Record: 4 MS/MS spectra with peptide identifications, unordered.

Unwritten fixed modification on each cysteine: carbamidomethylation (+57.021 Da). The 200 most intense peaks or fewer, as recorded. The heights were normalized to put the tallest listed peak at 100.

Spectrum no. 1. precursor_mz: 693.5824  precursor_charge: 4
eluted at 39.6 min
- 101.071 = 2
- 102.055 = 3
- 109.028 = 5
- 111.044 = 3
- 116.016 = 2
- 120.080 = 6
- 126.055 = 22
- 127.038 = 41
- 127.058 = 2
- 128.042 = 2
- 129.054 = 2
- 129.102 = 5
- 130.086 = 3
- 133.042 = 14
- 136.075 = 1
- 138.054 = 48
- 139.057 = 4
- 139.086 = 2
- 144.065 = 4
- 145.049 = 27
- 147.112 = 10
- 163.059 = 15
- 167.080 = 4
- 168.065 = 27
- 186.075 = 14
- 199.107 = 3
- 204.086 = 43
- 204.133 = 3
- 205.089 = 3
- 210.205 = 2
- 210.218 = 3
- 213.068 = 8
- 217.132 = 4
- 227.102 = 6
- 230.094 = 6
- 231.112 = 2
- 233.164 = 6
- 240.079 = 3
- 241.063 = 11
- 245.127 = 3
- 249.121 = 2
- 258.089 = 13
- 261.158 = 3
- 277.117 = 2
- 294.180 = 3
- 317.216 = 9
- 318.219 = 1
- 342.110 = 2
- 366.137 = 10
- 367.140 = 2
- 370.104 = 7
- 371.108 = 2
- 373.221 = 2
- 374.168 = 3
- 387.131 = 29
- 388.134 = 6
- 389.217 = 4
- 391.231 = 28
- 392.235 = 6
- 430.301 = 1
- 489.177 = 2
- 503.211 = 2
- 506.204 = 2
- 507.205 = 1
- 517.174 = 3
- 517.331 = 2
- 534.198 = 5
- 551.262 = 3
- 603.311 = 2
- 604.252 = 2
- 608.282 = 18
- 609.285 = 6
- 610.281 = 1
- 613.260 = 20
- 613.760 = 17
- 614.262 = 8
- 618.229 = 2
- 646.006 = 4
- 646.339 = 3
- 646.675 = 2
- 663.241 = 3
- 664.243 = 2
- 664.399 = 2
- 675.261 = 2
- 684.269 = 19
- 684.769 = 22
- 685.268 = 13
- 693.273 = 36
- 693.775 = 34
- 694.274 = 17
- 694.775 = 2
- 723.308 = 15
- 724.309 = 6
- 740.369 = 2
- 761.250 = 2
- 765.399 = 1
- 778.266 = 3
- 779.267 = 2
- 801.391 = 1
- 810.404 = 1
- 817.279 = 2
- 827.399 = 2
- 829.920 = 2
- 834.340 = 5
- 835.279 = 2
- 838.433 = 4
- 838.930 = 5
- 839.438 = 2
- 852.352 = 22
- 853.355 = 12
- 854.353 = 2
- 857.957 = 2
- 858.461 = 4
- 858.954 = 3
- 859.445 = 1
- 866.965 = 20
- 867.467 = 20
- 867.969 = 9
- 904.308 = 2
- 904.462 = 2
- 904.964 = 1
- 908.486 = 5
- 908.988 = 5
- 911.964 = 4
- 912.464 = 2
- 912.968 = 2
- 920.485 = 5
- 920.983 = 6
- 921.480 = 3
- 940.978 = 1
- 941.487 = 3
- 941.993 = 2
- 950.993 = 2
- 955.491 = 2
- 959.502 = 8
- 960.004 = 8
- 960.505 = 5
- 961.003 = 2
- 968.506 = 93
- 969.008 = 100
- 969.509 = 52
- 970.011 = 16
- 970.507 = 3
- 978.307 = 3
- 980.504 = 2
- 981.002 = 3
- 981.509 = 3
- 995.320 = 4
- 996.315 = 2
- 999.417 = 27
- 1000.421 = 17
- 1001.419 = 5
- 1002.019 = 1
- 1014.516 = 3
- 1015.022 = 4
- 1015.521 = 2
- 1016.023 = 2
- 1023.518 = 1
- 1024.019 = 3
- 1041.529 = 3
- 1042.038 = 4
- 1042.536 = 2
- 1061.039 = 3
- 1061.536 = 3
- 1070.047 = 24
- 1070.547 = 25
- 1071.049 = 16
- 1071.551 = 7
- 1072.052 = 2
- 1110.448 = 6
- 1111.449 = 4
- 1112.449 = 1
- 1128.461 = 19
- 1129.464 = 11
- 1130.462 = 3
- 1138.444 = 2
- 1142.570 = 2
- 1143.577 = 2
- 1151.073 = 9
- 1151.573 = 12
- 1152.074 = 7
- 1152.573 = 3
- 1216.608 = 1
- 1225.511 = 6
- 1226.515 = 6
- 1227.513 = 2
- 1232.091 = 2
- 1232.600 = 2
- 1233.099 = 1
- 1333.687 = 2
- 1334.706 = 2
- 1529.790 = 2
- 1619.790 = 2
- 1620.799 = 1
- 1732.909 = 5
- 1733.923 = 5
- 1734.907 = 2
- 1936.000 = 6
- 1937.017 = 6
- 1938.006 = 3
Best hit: LFQVDHSKN[Glycan:HexNAc2Hex3Fuc1]FSILGK (confidence 90%)
Mods: an N-glycan of composition HexNAc2Hex3Fuc1 on N9; Stretches of unproven order: L1-F2, V4-D5, H6-S7, K8-F10, S11-I12
Fragment assignments:
Y1²⁺+i: 969.01
Y1²⁺: 968.51
Y1²⁺+2i: 969.51
HexNAc fragment oxonium: 138.05
HexNAc oxonium: 204.09
HexNAc-2H2O oxonium: 168.07
Y2²⁺+i: 1070.55
Y2²⁺: 1070.05
Y0²⁺: 866.97
Y0²⁺+i: 867.47
Y2²⁺+2i: 1071.05
Y1²⁺+3i: 970.01
HexNAc-H2O oxonium: 186.08
Y3²⁺+i: 1151.57
y1: 147.11
HexHexNAc oxonium: 366.14
Y3²⁺: 1151.07
y3: 317.22
Y0²⁺+2i: 867.97
Y3²⁺+2i: 1152.07
Y2²⁺+3i: 1071.55
imm(F): 120.08
a2: 233.16
Y1+i: 1937.02
Y1: 1936.00
y1-H2O: 129.10
Y1+Fuc²⁺+i: 1042.04
HexNAc fragment oxonium: 144.07
b3: 389.22
HexNAc fragment oxonium+i: 139.06
Y1³⁺: 646.01
Y1³⁺+i: 646.34
Y1+Fuc²⁺: 1041.53
b2: 261.16
Y3²⁺+3i: 1152.57
y2: 204.13
y1-NH3: 130.09
Y1+2i: 1938.01
HexNAc oxonium+i: 205.09
Y1+Fuc²⁺+2i: 1042.54
Y1³⁺+2i: 646.68
Y4²⁺: 1232.09
b5: 603.31
Y4²⁺+i: 1232.60
imm(Q): 101.07
b7: 827.40
y5: 517.33
HexHexNAc oxonium+i: 367.14
y3+i: 318.22
Y4²⁺+2i: 1233.10

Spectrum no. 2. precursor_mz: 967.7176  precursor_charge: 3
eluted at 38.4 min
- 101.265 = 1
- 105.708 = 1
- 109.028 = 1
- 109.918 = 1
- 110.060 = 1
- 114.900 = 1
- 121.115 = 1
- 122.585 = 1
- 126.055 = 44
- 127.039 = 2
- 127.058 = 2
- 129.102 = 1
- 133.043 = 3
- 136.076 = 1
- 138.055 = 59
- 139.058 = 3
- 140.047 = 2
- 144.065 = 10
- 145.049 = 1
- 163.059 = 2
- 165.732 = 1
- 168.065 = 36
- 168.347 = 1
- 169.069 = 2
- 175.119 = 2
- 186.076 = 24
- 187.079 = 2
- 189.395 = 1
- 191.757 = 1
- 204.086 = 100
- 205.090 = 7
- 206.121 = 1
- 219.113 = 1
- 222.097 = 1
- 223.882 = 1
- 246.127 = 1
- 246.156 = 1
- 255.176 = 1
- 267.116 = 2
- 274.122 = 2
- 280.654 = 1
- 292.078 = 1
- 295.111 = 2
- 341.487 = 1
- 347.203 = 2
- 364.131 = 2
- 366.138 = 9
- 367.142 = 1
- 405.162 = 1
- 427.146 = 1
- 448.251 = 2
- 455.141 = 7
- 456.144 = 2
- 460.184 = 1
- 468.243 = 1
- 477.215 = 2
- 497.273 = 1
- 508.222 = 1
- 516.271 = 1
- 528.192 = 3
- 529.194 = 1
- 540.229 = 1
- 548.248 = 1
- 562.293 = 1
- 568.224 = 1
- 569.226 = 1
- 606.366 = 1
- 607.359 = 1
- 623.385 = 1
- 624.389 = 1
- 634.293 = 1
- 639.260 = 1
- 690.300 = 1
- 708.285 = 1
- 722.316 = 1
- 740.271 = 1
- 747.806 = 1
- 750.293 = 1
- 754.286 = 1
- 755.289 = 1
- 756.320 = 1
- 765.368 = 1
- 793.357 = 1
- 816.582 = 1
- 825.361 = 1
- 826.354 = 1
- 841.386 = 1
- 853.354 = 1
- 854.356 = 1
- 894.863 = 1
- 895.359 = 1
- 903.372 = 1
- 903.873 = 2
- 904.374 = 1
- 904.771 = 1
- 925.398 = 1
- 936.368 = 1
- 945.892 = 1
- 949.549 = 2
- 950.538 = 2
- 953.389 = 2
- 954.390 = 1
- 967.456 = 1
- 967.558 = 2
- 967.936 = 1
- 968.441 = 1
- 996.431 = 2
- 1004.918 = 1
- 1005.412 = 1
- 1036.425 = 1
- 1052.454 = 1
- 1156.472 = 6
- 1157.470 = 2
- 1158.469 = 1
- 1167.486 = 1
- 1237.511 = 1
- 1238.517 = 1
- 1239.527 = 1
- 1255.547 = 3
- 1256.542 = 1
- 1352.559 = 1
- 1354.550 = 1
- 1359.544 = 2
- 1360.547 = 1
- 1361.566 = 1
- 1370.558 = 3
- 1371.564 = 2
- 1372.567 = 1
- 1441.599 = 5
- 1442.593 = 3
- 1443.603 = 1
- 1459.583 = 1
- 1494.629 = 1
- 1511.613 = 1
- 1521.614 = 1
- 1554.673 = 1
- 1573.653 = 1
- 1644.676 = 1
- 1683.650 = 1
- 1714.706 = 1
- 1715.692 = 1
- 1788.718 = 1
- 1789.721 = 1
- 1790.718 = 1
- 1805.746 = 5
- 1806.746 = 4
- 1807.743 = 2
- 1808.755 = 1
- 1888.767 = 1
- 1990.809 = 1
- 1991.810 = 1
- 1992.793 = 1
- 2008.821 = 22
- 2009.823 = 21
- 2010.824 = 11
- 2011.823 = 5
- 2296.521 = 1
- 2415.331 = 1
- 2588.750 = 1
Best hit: YMCIADVCACN[Glycan:HexNAc3Hex3]TTAR (confidence 90%)
Mods: an N-glycan of composition HexNAc3Hex3 on N11; Stretches of unproven order: Y1-M2, C8-N11
Fragment assignments:
HexNAc oxonium: 204.09
HexNAc fragment oxonium: 138.06
HexNAc-2H2O oxonium: 168.07
HexNAc-H2O oxonium: 186.08
Y1: 2008.82
Y1+i: 2009.82
Y1+2i: 2010.82
HexNAc fragment oxonium: 144.07
HexHexNAc oxonium: 366.14
b3: 455.14
HexNAc oxonium+i: 205.09
Y1+3i: 2011.82
Y0: 1805.75
Y0+i: 1806.75
HexNAc fragment oxonium+i: 139.06
imm(C(cam)): 133.04
Hex2HexNAc oxonium: 528.19
b2: 295.11
HexNAc-H2O oxonium+i: 187.08
y8: 953.39
y1: 175.12
y4: 448.25
HexNAc-2H2O oxonium+i: 169.07
y3: 347.20
Y0+2i: 1807.74
a2: 267.12
b3+i: 456.14
int. CI: 274.12
int. CIAD: 460.18
y11: 1238.52
b4: 568.22
int. CI-CO: 246.13
b5: 639.26
b6: 754.29
b7: 853.35
y2: 246.16
Hex2HexNAc oxonium+i: 529.19
HexHexNAc oxonium+i: 367.14
int. MC: 292.08
y8+i: 954.39
b7+i: 854.36
Y0+3i: 1808.76
a4: 540.23
int. MCI: 405.16
y11+i: 1239.53
a7: 825.36
b6+i: 755.29
b4+i: 569.23

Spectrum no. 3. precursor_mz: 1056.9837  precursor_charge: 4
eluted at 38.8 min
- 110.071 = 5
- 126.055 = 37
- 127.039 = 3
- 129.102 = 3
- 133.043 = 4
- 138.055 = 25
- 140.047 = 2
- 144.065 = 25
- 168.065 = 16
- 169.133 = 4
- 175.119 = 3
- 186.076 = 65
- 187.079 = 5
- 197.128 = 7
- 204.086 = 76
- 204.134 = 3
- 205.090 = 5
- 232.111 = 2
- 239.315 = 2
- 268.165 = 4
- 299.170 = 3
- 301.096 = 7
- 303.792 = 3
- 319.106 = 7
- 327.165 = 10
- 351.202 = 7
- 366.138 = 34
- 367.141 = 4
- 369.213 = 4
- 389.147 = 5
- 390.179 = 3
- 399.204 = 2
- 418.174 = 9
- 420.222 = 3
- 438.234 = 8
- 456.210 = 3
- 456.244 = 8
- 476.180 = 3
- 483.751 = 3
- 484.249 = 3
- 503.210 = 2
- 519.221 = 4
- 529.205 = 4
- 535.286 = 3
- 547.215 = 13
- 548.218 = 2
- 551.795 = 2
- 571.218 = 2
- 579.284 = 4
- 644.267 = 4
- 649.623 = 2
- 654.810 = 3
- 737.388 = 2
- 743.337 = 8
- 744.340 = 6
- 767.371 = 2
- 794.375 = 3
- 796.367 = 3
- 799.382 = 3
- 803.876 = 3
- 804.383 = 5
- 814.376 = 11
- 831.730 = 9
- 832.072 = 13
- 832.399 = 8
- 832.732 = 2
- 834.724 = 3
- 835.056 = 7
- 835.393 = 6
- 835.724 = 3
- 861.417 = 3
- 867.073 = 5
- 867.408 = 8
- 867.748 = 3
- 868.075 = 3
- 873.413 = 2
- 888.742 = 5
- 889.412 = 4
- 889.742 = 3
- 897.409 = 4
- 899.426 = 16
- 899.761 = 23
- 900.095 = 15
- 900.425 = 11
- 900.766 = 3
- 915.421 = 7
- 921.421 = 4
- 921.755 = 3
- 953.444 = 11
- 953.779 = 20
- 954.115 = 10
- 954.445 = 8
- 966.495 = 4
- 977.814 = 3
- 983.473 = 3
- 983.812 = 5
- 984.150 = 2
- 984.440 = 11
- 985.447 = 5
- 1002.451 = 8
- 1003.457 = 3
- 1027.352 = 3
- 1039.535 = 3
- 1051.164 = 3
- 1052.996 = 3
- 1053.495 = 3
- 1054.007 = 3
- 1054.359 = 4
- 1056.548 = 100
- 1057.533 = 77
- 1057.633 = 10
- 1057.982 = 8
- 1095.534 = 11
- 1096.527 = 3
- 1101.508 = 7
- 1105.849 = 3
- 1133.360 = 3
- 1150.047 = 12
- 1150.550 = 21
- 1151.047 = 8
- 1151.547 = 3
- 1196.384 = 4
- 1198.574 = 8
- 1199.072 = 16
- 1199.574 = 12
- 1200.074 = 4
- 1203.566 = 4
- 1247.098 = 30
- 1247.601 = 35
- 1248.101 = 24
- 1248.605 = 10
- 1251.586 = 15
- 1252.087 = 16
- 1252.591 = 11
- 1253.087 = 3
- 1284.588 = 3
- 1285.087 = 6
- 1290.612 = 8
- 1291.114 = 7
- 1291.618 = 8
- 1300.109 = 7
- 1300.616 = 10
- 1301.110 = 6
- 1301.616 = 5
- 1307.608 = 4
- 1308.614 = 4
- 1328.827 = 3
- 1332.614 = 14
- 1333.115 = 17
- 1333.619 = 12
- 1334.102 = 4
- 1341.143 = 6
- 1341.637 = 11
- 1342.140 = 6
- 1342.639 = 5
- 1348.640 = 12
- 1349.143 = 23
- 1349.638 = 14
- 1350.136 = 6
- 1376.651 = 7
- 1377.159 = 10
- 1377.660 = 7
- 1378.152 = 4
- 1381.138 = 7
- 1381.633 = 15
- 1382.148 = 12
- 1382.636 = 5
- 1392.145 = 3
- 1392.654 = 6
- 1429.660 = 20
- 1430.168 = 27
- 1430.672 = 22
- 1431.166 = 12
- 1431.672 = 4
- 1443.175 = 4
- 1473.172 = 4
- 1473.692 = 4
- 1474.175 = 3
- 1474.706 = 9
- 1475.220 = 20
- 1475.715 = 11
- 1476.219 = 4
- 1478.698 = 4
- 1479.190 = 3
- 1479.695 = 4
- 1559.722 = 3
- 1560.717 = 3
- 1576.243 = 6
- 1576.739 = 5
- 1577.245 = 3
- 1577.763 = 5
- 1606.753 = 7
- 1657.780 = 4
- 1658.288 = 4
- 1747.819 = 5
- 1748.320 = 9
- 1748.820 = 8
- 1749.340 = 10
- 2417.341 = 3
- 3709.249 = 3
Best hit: ASCVEPVATSPPPPPTYHPTTPDEPGLCVAHGR and O-linked sugar of composition HexNAc2Hex2 (+730.264 Da), position not fixed by the fragments (confidence 90%)
Fragment assignments:
HexNAc oxonium: 204.09
HexNAc-H2O oxonium: 186.08
y23²⁺+i: 1247.60
HexHexNAc oxonium: 366.14
y23²⁺: 1247.10
HexNAc fragment oxonium: 138.06
HexNAc fragment oxonium: 144.07
y23²⁺+2i: 1248.10
y21²⁺+i: 1150.55
y25-NH3²⁺+i: 1333.12
y22²⁺+i: 1199.07
HexNAc-2H2O oxonium: 168.07
y25-NH3²⁺: 1332.61
b5: 547.22
y23³⁺+i: 832.07
y25-NH3²⁺+2i: 1333.62
y21²⁺: 1150.05
y22²⁺+2i: 1199.57
b8: 814.38
b10-H2O: 984.44
y25²⁺+i: 1341.64
y10: 1095.53
y23²⁺+3i: 1248.61
y26²⁺+i: 1377.16
y23³⁺: 831.73
b4: 418.17
Y0²⁺+i: 1748.32
y28²⁺: 1474.71
y21²⁺+2i: 1151.05
b7: 743.34
y23³⁺+2i: 832.40
y24²⁺+2i: 1291.62
b10: 1002.45
y24²⁺: 1290.61
Y0²⁺+2i: 1748.82
int. PVATS: 456.24
y22²⁺: 1198.57
y15: 1606.75
b9: 915.42
b3-H2O: 301.10
b3: 319.11
y26²⁺: 1376.65
int. PV: 197.13
y24²⁺+i: 1291.11
y20²⁺: 1101.51
y26²⁺+2i: 1377.66
y25²⁺: 1341.14
y25²⁺+2i: 1342.14
b7+i: 744.34
b10-H2O+i: 985.45
int. CVE: 389.15
imm(H): 110.07
Y0²⁺: 1747.82
HexNAc oxonium+i: 205.09
y15²⁺+i: 804.38
y28³⁺+i: 983.81
HexNAc-H2O oxonium+i: 187.08
y25²⁺+3i: 1342.64
y12: 1307.61
y12+i: 1308.61
int. PV-CO: 169.13
b28²⁺+2i: 1479.70
imm(C(cam)): 133.04
int. PVAT: 369.21
y9: 966.50
b9-H2O: 897.41
a5: 519.22
y26²⁺+3i: 1378.15
b6: 644.27
int. PVA: 268.17
HexHexNAc oxonium+i: 367.14
b28²⁺: 1478.70
y22²⁺+3i: 1200.07
b5-H2O: 529.21
y1: 175.12
y9²⁺: 483.75
y9²⁺+i: 484.25
y19²⁺: 1053.00
y15²⁺: 803.88
y28³⁺: 983.47
a4: 390.18
b28²⁺+i: 1479.19
y21²⁺+3i: 1151.55
y19²⁺+i: 1053.50
b10+i: 1003.46
int. SCVE: 476.18
y23³⁺+3i: 832.73
b5+i: 548.22
y28³⁺+2i: 984.15

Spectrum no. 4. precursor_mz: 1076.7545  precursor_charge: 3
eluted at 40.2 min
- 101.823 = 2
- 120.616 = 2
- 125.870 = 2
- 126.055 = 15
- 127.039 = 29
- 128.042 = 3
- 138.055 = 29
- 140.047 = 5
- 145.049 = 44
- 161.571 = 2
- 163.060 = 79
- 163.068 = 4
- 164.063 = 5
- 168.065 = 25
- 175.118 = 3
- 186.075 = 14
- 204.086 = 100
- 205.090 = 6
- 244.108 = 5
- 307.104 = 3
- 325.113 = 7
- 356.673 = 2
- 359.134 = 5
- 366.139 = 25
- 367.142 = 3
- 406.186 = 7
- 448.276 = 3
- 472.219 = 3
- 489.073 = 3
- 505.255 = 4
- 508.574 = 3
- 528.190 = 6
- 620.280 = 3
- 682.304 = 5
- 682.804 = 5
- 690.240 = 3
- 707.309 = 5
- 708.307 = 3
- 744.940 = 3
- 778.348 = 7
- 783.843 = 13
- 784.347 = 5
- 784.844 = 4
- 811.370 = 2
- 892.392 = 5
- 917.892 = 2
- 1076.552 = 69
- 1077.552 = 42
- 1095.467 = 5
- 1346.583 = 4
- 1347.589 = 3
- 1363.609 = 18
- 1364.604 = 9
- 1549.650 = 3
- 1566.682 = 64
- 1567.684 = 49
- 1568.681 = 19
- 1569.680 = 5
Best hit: GWDIN[Glycan:HexNAc2Hex9]ASDVACR (confidence 90%)
Mods: an N-glycan of composition HexNAc2Hex9 on N5; Stretches of unproven order: G1-W2, A10-C11
Fragment assignments:
HexNAc oxonium: 204.09
Y1: 1566.68
Y1+i: 1567.68
HexNAc fragment oxonium: 138.06
HexHexNAc oxonium: 366.14
HexNAc-2H2O oxonium: 168.07
Y1+2i: 1568.68
Y0: 1363.61
HexNAc-H2O oxonium: 186.08
Y1²⁺: 783.84
Y0+i: 1364.60
y7: 778.35
y3: 406.19
Hex2HexNAc oxonium: 528.19
HexNAc oxonium+i: 205.09
y6: 707.31
b3: 359.13
y8: 892.39
Y0²⁺: 682.30
Y1²⁺+i: 784.35
Y0²⁺+i: 682.80
Y1+3i: 1569.68
b2: 244.11
Y1²⁺+2i: 784.84
y4: 505.26
HexHexNAc oxonium+i: 367.14
y6+i: 708.31
b4: 472.22
y5: 620.28
y1: 175.12

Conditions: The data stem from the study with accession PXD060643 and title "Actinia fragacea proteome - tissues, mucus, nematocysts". Taxon: Actinia fragacea. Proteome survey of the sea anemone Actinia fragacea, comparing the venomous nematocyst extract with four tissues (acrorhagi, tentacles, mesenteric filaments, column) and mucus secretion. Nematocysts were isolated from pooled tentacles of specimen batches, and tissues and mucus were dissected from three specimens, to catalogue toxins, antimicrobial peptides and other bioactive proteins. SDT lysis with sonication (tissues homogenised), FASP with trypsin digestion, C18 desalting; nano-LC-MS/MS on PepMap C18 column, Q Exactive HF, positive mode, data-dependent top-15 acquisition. Proteolysis was carried out with trypsin. Source instrument: Q Exactive HF.